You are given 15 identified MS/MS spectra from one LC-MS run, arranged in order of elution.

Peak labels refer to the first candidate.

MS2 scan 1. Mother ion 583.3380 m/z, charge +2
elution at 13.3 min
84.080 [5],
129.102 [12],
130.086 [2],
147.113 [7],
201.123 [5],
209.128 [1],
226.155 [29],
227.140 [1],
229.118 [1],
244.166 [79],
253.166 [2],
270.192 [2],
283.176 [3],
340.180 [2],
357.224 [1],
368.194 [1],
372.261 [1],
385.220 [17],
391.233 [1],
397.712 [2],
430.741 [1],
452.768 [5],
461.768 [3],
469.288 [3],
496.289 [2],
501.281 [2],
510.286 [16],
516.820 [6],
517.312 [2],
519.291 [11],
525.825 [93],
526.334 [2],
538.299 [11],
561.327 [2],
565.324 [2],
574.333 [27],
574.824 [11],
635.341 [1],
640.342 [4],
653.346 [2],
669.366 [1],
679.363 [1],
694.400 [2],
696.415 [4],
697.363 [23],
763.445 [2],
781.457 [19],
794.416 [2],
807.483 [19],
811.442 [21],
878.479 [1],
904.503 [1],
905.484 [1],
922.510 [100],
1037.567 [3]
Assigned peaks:
y1 +K 147.113
y2 +P 244.166
y3 +K 372.261
y5 +GP 526.334
y8 +PGT 781.457
y8^2 391.233
y9^2 +R 469.288
y10^2 +L 525.825
b2 +DL 229.118
b3 +R 385.220
b6 +PGT 640.342
b7 +G 697.363
b8 +P 794.416
b8^2 397.712
b9 +K 922.510
b10^2 +P 510.286
y1-18 129.102
y1-17 130.086
y2-18 226.155
y2-17 227.140
y8-18 763.445
y10-18^2 516.820
y10-17^2 517.312
b3-17 368.194
b7-18^2 340.180
b9-18 904.503
b9-17 905.484
b10-18^2 501.281
a2 201.123
a3 357.224
a7 669.366
parent-18^2 574.333
parent-17^2 574.824
int LR 270.192
int GPK 283.176
int PGTGPK 538.299
imm K-17 84.080
Peptide matches:
* DLRPGTGPKPK [99%]
Modifications: none
Elemental formula: C51H88N16O15
Share of listed intensity explained: 85%
Bonds covered: 8 of 10
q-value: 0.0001

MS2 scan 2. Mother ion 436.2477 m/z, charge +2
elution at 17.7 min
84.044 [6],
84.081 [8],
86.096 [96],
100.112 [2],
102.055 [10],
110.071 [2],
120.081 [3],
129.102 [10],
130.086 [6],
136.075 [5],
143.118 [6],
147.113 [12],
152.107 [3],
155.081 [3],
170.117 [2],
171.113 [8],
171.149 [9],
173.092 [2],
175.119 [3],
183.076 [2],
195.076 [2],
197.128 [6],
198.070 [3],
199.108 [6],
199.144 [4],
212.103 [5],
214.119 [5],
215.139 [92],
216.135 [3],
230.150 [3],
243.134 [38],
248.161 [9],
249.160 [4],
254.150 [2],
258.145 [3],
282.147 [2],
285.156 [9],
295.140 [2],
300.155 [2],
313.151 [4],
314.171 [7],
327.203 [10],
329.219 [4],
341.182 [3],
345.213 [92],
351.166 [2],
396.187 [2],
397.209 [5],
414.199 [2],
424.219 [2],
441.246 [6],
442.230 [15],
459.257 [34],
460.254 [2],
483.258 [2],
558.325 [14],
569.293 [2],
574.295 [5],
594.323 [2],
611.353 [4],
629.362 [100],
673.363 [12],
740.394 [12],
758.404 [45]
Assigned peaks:
y1 +K 147.113
y2 +T 248.161
y3 +P 345.213
y4 +N 459.257
y5 +V 558.325
y6 +A 629.362
y7 +E 758.404
b2 +LE 243.134
b3 +A 314.171
y1-18 129.102
y1-17 130.086
y2-18 230.150
y3-18 327.203
y4-18 441.246
y4-17 442.230
y6-18 611.353
y7-18 740.394
a2 215.139
int AV-28 143.118
int AV 171.113
int PT 199.108
int NP 212.103
int VN 214.119
int EAV-18 282.147
int AVN 285.156
int NPT-18 295.140
int EAV 300.155
int NPT 313.151
int EAVN 414.199
imm E-18 84.044
imm K-17 84.081
imm L/I 86.096
imm E 102.055
Peptide matches:
* LEAVNPTK [99%]
Modifications: none
Elemental formula: C38H66N10O13
Share of listed intensity explained: 87%
Bonds covered: 7 of 7
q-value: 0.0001

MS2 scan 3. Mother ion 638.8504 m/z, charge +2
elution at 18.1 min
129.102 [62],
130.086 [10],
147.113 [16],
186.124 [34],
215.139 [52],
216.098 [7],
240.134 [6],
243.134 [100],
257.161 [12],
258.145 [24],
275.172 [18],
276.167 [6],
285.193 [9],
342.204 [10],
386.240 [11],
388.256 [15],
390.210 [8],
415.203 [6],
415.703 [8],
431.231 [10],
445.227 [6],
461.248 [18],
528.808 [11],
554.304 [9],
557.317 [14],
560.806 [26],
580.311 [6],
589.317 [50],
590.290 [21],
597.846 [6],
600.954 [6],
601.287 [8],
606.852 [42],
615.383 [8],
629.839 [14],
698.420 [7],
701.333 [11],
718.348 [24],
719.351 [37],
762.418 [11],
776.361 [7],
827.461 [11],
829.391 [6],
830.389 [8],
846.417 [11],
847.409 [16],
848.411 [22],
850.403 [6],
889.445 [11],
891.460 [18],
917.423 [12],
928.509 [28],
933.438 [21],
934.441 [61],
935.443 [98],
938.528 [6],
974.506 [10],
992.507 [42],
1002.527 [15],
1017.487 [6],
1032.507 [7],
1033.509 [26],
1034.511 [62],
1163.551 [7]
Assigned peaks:
y1 +K 147.113
y2 +Q 275.172
y3 +L 388.256
y5 +NL 615.383
y6 +M[+15.9949] 762.418
y7 +E 891.460
y8 +T 992.507
y9^2 +K 560.806
y10^2 +G 589.317
b3 +VGK 285.193
b4 +T 386.240
b5^2 +E 258.145
b7 +M[+15.9949]N 776.361
b8 +L 889.445
b8^2 445.227
b9 +L 1002.527
y1-17 130.086
y2-18 257.161
y6-64 698.420
y7-64 827.461
y8-64 928.509
y8-18 974.506
y9-64^2 528.808
y10-64^2 557.317
y10-18^2 580.311
b9-64 938.528
a2 129.102
parent-64^2 606.852
Peptide matches:
* VGKTEM[+15.9949]NLLQK [99%]
Modifications: oxidation on M6
Elemental formula: C54H97N15O18S
Share of listed intensity explained: 40%
Bonds covered: 10 of 10
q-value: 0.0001
Likely co-fragmented peptide: LEVSQQEANTR (2+, m/z 637.82): b2 243.134, y2 276.167, b3 342.204, y3 390.210, y4 461.248, y5 590.290, y6 718.348, y8 933.438, y9 1032.507

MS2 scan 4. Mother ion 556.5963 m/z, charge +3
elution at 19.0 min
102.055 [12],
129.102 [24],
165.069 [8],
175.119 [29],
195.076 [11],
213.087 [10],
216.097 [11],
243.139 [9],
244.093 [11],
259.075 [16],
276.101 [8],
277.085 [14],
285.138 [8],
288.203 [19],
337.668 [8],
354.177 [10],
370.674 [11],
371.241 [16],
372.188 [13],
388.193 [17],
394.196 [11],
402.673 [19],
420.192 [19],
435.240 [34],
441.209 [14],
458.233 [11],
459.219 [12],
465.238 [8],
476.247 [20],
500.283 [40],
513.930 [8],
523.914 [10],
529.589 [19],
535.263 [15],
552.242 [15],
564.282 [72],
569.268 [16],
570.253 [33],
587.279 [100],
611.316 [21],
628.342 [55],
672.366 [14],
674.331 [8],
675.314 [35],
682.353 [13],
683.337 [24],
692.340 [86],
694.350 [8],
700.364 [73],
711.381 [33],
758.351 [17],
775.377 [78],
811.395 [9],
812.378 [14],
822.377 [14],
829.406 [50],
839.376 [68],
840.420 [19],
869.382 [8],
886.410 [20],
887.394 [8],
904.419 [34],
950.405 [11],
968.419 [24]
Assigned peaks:
y1 +R 175.119
y2 +I 288.203
y3 +M[+15.9949] 435.240
y4 +E 564.282
y5 +Q 692.340
y6 +M[+15.9949] 839.376
y6^2 420.192
y7 +E 968.419
b3 +KNE 372.188
b4 +S 459.219
b5 +Q 587.279
b6 +L 700.364
b7 +E 829.406
y3-64 371.241
y4-64 500.283
y5-64 628.342
y5-18 674.331
y5-17 675.314
y5-18^2 337.668
y6-64 775.377
y6-64^2 388.193
y7-64 904.419
y7-18 950.405
b3-18 354.177
b4-18 441.209
b5-18 569.268
b5-17 570.253
b5-18^2 285.138
b6-18 682.353
b6-17 683.337
b7-18 811.395
b7-17 812.378
a6 672.366
parent-64^3 535.263
int SQ 216.097
int NE 244.093
int EM[+15.9949]-18 259.075
int M[+15.9949]Q 276.101
int EM[+15.9949] 277.085
imm E 102.055
Peptide matches:
* KNESQLEM[+15.9949]QEM[+15.9949]IR [99%]
Modifications: oxidation on M8 and oxidation on M11
Elemental formula: C66H114N20O26S2
Share of listed intensity explained: 77%
Bonds covered: 10 of 12
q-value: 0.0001

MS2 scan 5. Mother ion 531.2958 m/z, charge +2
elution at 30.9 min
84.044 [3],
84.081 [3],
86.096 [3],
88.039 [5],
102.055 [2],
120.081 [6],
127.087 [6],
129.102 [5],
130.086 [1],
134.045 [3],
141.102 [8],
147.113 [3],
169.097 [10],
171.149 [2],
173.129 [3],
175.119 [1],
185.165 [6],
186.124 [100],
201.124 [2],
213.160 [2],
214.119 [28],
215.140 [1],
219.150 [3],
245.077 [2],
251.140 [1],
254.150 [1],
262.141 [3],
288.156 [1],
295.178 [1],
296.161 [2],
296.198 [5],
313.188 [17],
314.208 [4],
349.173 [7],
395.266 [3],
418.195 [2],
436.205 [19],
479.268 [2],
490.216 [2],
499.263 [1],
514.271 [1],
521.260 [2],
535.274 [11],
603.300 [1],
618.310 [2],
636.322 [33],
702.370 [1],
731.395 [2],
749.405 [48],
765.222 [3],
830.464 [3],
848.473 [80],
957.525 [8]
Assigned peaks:
y1 +K 147.113
y2 +D 262.141
y3 +S 349.173
y4 +S 436.205
y5 +V 535.274
y6 +T 636.322
y7 +I 749.405
y8 +V 848.473
b2 +NV 214.119
b3 +V 313.188
y1-18 129.102
y1-17 130.086
y4-18 418.195
y6-18 618.310
y7-18 731.395
y8-18 830.464
b3-18 295.178
b3-17 296.161
a2 186.124
int TV-28 173.129
int VI-28 185.165
int TV 201.124
int VI 213.160
int IT 215.140
int TVS 288.156
int VIT-18 296.198
int VIT 314.208
imm K-17 84.081
imm L/I 86.096
imm D 88.039
Peptide matches:
* NVVITVSSDK [99%]
Modifications: none
Elemental formula: C45H80N12O17
Share of listed intensity explained: 84%
Bonds covered: 8 of 9
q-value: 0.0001

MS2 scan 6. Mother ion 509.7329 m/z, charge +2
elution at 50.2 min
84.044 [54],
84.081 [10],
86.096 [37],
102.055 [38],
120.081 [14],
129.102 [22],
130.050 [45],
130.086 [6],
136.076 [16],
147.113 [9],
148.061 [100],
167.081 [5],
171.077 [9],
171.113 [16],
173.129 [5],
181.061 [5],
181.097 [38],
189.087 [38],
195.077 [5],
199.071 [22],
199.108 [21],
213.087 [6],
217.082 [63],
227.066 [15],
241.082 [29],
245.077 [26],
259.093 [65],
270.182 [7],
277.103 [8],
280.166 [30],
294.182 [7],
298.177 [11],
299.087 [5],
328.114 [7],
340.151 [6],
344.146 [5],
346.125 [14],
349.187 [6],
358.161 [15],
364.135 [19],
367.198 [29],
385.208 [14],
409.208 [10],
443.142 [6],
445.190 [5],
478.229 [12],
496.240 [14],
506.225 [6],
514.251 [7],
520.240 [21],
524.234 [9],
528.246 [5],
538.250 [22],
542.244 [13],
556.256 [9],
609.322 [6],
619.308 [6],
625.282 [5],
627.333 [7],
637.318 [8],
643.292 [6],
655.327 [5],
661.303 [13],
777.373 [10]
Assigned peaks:
y1 +E 148.061
y2 +E 277.103
y3 +S 364.135
y6 +PTV 661.303
b2 +ED 245.077
b3 +L 358.161
b5 +PT 556.256
b6 +V 655.327
y1-18 130.050
y2-18 259.093
y3-18 346.125
y4-18 445.190
y6-18 643.292
b2-18 227.066
b3-18 340.151
b5-18 538.250
b6-18 637.318
a1 102.055
a2 217.082
a6 627.333
int PT-28 171.113
int PT-18 181.097
int PT 199.108
int PTV-18 280.166
int PTV 298.177
int PTVS 385.208
int PTVSE 514.251
imm E-18 84.044
imm L/I 86.096
Peptide matches:
* EDLPTVSEE [99%]
Modifications: none
Elemental formula: C42H67N9O20
Share of listed intensity explained: 65%
Bonds covered: 6 of 8
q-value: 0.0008

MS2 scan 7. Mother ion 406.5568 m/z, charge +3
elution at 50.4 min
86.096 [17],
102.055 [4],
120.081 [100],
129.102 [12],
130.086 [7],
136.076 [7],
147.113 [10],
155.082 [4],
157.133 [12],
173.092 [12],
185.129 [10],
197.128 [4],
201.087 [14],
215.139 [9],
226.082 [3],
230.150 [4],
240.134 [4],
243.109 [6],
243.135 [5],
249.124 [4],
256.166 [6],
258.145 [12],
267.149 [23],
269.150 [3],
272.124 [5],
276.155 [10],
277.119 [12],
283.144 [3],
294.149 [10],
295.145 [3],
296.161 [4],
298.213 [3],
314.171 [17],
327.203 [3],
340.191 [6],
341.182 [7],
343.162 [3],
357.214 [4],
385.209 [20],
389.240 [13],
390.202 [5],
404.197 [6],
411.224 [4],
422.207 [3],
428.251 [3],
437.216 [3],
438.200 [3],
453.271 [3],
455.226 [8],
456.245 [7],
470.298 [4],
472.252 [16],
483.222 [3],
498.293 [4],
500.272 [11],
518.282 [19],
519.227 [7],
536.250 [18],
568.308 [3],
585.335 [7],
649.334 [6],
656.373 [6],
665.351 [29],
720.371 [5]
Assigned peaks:
y1 +K 147.113
y2 +M[+15.9949] 294.149
y3 +Q 422.207
y4 +N 536.250
y5 +L 649.334
y6 +A 720.371
b2 +AE 201.087
b3 +I 314.171
b4 +A 385.209
b5 +L 498.293
y1-18 129.102
y1-17 130.086
y2-64 230.150
y2-17 277.119
y3-18 404.197
y4-64 472.252
y4-17 519.227
y5-64 585.335
y6-64 656.373
b3-18 296.161
a2 173.092
a4 357.214
a5 470.298
int ALA 256.166
int IAL 298.213
imm L/I 86.096
imm E 102.055
Peptide matches:
* AEIALALNQM[+15.9949]K [99%]
Modifications: oxidation on M10
Elemental formula: C52H92N14O17S
Share of listed intensity explained: 40%
Bonds covered: 9 of 10
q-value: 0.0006

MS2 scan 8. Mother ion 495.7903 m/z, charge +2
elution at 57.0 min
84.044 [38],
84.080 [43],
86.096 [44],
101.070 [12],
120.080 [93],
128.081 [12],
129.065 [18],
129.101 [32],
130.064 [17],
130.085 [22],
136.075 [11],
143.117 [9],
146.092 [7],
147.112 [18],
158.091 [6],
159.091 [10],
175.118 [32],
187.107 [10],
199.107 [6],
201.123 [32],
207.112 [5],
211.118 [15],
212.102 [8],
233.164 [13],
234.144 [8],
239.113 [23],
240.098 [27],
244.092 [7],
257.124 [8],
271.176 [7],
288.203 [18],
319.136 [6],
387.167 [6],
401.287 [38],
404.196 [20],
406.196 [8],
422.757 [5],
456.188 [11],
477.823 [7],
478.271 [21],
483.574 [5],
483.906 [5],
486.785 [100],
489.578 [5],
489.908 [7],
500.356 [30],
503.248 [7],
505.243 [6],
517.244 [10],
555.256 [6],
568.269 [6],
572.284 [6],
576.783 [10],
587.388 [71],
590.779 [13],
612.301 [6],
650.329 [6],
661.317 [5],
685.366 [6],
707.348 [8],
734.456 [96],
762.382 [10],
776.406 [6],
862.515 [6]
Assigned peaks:
y1 +R 175.118
y2 +L 288.203
y3 +I 401.287
y4 +V 500.356
y5 +S 587.388
y6 +F 734.456
y7 +Q 862.515
b2 +QQ 257.124
b3 +F 404.196
y1-17 158.091
y2-17 271.176
y7-18^2 422.757
b2-18 239.113
b2-17 240.098
b3-17 387.167
b5-18 572.284
b6-18 685.366
a1 101.070
parent-18^2 486.785
int SV 187.107
imm Q-17 84.044
imm L/I 86.096
imm F 120.080
Peptide matches:
* QQFSVILR [99%]
Modifications: none
Elemental formula: C45H75N13O12
Share of listed intensity explained: 60%
Bonds covered: 7 of 7
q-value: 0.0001

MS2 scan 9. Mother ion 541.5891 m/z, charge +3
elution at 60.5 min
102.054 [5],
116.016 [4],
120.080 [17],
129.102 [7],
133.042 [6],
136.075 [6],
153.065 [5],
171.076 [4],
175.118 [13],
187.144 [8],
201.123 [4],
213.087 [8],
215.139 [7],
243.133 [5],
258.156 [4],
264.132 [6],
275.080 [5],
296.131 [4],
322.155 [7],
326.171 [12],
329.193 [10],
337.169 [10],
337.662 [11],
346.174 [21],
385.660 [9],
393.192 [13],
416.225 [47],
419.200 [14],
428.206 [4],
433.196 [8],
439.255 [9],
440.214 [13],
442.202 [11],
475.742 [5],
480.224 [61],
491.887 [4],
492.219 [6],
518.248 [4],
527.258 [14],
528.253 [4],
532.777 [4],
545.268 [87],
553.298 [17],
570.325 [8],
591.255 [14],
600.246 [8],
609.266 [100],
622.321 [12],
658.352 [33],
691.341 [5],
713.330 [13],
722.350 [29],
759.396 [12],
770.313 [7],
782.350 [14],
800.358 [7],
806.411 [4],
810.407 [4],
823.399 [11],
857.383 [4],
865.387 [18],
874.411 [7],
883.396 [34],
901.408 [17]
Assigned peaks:
y1 +R 175.118
y2 +M[+15.9949] 322.155
y3 +A 393.192
y4 +S 480.224
y5 +E 609.266
y6 +I 722.350
y7 +T 823.399
b3 +LPD 326.171
b4 +L 439.255
b5 +N 553.298
b6 +C[+57.0215] 713.330
b7 +S 800.358
b8 +T 901.408
y2-64 258.156
y2-17^2 153.065
y3-64 329.193
y4-64 416.225
y5-64 545.268
y5-18 591.255
y5-18^2 296.131
y6-64 658.352
y7-64 759.396
b7-18 782.350
b8-18 883.396
int TI-28 187.144
int PD 213.087
int TI 215.139
int IE 243.133
int NC[+57.0215] 275.080
int PDLN 440.214
int PDLNC[+57.0215] 600.246
imm E 102.054
imm C(cam) 133.042
Peptide matches:
* LPDLNC[+57.0215]STIESAM[+15.9949]R [98%]
Modifications: carbamidomethylation on C6 and oxidation on M13
Elemental formula: C65H111N19O25S2
Share of listed intensity explained: 72%
Bonds covered: 11 of 13
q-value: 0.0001

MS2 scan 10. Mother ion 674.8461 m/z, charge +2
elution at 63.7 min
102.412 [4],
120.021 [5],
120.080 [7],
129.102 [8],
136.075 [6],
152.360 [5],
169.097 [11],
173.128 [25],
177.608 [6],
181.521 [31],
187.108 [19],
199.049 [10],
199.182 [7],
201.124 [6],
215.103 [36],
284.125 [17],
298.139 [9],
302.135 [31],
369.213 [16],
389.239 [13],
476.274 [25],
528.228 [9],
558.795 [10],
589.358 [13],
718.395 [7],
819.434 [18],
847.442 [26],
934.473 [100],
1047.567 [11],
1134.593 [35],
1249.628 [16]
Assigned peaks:
y3 +IEK 389.239
y4 +S 476.274
y5 +L 589.358
y6 +E 718.395
y7 +E 847.442
y8 +S 934.473
y9 +L 1047.567
y10 +S 1134.593
y11 +D 1249.628
b2 +VD 215.103
b3 +S 302.135
y1-18 129.102
y10-18^2 558.795
b3-18 284.125
a2 187.108
int SL-28 173.128
int SL 201.124
Peptide matches:
* VDSLSEELSIEK [99%]
Modifications: none
Elemental formula: C57H97N13O24
Share of listed intensity explained: 74%
Bonds covered: 9 of 11
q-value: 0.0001

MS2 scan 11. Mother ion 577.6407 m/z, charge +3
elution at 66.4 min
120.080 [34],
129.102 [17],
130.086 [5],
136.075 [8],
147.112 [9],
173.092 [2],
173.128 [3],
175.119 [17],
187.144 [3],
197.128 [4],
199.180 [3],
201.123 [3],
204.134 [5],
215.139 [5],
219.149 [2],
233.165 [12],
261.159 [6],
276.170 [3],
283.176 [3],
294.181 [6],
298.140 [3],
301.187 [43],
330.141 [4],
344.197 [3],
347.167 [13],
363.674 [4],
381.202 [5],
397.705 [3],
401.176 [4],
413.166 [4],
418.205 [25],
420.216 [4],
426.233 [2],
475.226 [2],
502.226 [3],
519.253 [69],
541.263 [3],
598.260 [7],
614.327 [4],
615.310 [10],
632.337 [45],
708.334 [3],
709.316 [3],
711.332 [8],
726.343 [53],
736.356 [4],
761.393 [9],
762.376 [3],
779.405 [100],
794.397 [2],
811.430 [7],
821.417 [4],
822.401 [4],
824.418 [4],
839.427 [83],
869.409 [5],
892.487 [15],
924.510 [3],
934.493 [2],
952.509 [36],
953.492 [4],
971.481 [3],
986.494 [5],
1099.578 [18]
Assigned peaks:
y1 +R 175.119
y3 +GD 347.167
y4 +A 418.205
y5 +T 519.253
y6 +L 632.337
y7 +F 779.405
y8 +I 892.487
b4 426.233
b5 +D 541.263
b7 +GQ 726.343
b7^2 363.674
b8 +L 839.427
b8^2 420.216
b9 +I 952.509
b10 +F 1099.578
y3-17 330.141
y4-17 401.176
y5-17 502.226
y6-18 614.327
y6-17 615.310
y7-18 761.393
y7-17 762.376
y7-18^2 381.202
b7-18 708.334
b7-17 709.316
b8-18 821.417
b8-17 822.401
b9-18 934.493
a8 811.430
a9 924.510
int TA 173.092
int LT-28 187.144
int LT-18 197.128
int LT 215.139
int IF-28 233.165
int IF 261.159
int PAE 298.140
int PAED 413.166
imm F 120.080
Peptide matches:
* KPAEDGQLIFLTAGDR [99%]
Modifications: none
Elemental formula: C76H123N21O25
Share of listed intensity explained: 80%
Bonds covered: 10 of 15
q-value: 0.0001

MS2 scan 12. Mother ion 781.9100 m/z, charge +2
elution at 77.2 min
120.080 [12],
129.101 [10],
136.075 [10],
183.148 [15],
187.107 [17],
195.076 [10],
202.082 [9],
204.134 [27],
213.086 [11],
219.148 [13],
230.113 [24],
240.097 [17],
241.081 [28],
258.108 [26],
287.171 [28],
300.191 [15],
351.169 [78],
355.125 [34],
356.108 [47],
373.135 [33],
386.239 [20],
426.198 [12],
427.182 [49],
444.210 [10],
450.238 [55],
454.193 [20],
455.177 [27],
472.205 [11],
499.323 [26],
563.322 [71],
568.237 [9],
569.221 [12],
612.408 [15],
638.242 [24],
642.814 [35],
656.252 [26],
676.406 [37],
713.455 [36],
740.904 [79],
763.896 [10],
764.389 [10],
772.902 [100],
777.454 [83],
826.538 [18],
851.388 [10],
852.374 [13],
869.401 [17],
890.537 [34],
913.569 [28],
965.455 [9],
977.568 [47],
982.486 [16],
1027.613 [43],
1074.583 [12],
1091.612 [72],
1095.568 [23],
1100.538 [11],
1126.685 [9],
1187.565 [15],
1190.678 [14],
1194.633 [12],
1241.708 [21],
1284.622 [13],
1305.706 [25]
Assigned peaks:
y2 +GK 204.134
y3 +M[+15.9949] 351.169
y4 +V 450.238
y5 +L 563.322
y6 +I 676.406
y7 +T 777.454
y8 +L 890.537
y9 +S 977.568
y10 +N 1091.612
y11 +V 1190.678
y12 +D 1305.706
b2 +QE 258.108
b3 +D 373.135
b4 +V 472.205
y1-18 129.101
y2-17 187.107
y3-64 287.171
y4-64 386.239
y5-64 499.323
y6-64 612.408
y7-64 713.455
y8-64 826.538
y9-64 913.569
y10-64 1027.613
y10-17 1074.583
y11-64 1126.685
y12-64 1241.708
b2-18 240.097
b2-17 241.081
b3-18 355.125
b3-17 356.108
b4-18 454.193
b4-17 455.177
b5-18 568.237
b5-17 569.221
b6-17 656.252
b8-18 869.401
b9-18 982.486
b10-18 1095.568
b11-18 1194.633
a2 230.113
a4 444.210
parent-18^2 772.902
int NS 202.082
Peptide matches:
* QEDVNSLTILVM[+15.9949]GK [99%]
Modifications: oxidation on M12
Elemental formula: C66H115N17O24S
Share of listed intensity explained: 78%
Bonds covered: 11 of 13
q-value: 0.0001

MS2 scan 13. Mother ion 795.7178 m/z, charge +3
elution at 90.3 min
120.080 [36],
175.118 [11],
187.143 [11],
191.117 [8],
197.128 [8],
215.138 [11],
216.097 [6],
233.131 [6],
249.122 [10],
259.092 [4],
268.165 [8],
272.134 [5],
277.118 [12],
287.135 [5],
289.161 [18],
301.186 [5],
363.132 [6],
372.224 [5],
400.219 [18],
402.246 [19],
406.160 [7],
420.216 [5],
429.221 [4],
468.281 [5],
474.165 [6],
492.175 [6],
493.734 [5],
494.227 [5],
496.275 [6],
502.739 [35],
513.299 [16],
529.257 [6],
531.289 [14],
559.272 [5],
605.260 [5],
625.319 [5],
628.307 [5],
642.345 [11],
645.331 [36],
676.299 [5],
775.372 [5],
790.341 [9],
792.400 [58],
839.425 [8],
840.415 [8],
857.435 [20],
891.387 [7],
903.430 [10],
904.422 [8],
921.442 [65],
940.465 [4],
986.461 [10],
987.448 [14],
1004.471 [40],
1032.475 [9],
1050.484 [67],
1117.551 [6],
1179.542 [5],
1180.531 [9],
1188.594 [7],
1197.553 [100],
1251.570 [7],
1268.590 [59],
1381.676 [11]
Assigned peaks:
y1 +R 175.118
y2 +N 289.161
y3 +L 402.246
y4 +E 531.289
y5 +N 645.331
y6 +F 792.400
y7 +E 921.442
y8 +E 1050.484
y9 +F 1197.553
y10 +A 1268.590
y11 +I 1381.676
b2 +IT 215.138
b4 +AN 400.219
b5 +I 513.299
b6 +E 642.345
b8 +SQ 857.435
b9 +M[+15.9949] 1004.471
b10 +I 1117.551
b11 +A 1188.594
y2-17 272.134
y5-17 628.307
y6-17 775.372
y7-18 903.430
y7-17 904.422
y8-18 1032.475
y9-18 1179.542
y9-17 1180.531
y10-17 1251.570
b2-18 197.128
b3-18 268.165
b5-17 496.275
b6-17 625.319
b8-18 839.425
b8-17 840.415
b9-18 986.461
b9-17 987.448
a2 187.143
a4 372.224
int SQ 216.097
int FE-28 249.122
int EE 259.092
int FE 277.118
int TAN 287.135
int SQM[+15.9949] 363.132
int FEE 406.160
int ESQM[+15.9949] 492.175
imm F 120.080
Peptide matches:
* ITANIESQM[+15.9949]IAFEEFNELNR [99%]
Modifications: oxidation on M9
Elemental formula: C103H161N27O36S
Share of listed intensity explained: 87%
Bonds covered: 16 of 19
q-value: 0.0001

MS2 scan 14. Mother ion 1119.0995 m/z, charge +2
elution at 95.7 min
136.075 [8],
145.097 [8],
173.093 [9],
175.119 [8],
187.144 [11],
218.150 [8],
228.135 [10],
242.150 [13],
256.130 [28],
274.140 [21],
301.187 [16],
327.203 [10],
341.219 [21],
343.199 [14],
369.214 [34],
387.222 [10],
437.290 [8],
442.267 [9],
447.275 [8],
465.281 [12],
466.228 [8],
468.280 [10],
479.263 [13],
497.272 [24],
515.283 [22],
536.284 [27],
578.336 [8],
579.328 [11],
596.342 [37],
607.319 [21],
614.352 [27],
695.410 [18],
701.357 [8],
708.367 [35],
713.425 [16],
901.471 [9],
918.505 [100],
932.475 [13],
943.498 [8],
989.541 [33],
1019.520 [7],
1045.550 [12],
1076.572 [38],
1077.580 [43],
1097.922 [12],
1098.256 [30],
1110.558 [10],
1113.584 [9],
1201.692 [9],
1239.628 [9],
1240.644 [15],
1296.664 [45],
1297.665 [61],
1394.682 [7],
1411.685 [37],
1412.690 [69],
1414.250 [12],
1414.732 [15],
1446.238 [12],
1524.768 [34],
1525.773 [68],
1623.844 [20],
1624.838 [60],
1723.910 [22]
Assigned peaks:
y2 +AK 218.150
y4 +NF 479.263
y5 +G 536.284
y6 +A 607.319
y7 +T 708.367
y9 +PL 918.505
y10 +A 989.541
y11 +S 1076.572
y12 +Y 1239.628
y13 +G 1296.664
y14 +D 1411.685
y15 +I 1524.768
y16 +V 1623.844
b2 +TA 173.093
b3 +T 274.140
b4 +I 387.222
b5 +Q 515.283
b6 +V 614.352
b7 +V 713.425
y9-17 901.471
b3-18 256.130
b4-18 369.214
b5-18 497.272
b6-18 596.342
b7-18 695.410
a2 145.097
int QV 228.135
int IQ 242.150
int QVV 327.203
int IQV 341.219
int TIQ 343.199
int TIQV 442.267
imm Y 136.075
y11 isotope 1077.580
y13 isotope 1297.665
Peptide matches:
* TATIQVVIDGYSAPLTAGNFAK [99%]
Modifications: none
Elemental formula: C101H161N25O32
Share of listed intensity explained: 64%
Bonds covered: 17 of 21
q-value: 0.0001

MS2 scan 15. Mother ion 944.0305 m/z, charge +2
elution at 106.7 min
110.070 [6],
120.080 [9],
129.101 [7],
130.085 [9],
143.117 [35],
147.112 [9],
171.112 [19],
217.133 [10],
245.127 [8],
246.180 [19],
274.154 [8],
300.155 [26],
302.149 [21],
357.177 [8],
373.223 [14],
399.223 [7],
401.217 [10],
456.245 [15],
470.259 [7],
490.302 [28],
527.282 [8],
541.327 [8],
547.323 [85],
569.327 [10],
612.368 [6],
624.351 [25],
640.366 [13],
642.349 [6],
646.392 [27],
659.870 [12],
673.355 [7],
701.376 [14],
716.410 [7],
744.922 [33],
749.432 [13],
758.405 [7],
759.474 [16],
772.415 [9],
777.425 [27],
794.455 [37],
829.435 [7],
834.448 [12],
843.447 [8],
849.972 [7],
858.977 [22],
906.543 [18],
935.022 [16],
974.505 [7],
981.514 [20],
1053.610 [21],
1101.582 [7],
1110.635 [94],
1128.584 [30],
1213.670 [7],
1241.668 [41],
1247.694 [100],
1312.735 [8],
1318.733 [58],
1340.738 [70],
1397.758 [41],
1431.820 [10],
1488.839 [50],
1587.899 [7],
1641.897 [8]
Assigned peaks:
y1 +K 147.112
y2 +V 246.180
y4 +PF 490.302
y5 +G 547.323
y6 +V 646.392
y7 +L 759.474
y8 +F 906.543
y9 +F 1053.610
y10 +G 1110.635
y11 +H 1247.694
y11^2 624.351
y12 +A 1318.733
y12^2 659.870
y13 +L 1431.820
y13^2 716.410
y14 +G 1488.839
y14^2 744.922
y15 +V 1587.899
y15^2 794.455
y16^2 +E 858.977
b2 +GI 171.112
b3 +E 300.155
b4 +V 399.223
b5 +G 456.245
b6 +L 569.327
b7 +A 640.366
b8 +H 777.425
b9 +G 834.448
b10 +F 981.514
b11 +F 1128.584
b12 +L 1241.668
b13 +V 1340.738
b14 +G 1397.758
y1-18 129.101
y1-17 130.085
y16-18^2 849.972
a2 143.117
a7 612.368
a8 749.432
a12 1213.670
a13 1312.735
parent-18^2 935.022
int PF-28 217.133
int PF 245.127
int GPF 302.149
int VGPF 401.217
imm H 110.070
imm F 120.080
Peptide matches:
* GIEVGLAHGFFLVGPFVK [99%]
Modifications: none
Elemental formula: C93H139N21O21
Share of listed intensity explained: 90%
Bonds covered: 15 of 17
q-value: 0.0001

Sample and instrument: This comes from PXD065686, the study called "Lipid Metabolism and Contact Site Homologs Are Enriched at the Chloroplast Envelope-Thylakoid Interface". The biological source of the sample is Lathyrus oleraceus. Recorded for this sample: material: chloroplast membrane fraction; extract: sucrose gradient membrane fraction, in-gel tryptic digest. Peptides were generated by digestion with trypsin. Measurements were performed with Orbitrap Eclipse as the instrument.